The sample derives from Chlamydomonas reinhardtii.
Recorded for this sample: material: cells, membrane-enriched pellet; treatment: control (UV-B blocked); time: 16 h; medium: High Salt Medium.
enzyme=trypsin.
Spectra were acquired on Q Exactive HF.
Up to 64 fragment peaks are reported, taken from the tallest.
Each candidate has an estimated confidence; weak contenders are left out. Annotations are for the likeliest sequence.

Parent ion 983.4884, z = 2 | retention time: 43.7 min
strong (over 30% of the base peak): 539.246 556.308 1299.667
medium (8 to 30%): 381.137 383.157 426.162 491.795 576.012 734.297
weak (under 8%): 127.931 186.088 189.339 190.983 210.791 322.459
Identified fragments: 186.09 = internal AN, 426.16 = b4, 539.25 = b5, 556.31 = y5, 1299.67 = y12
Suggested sequence: [Gln->pyro-Glu]-QEANLQPNVTFGQPPNTK (weak)
Neutral mass: 1964.962 Da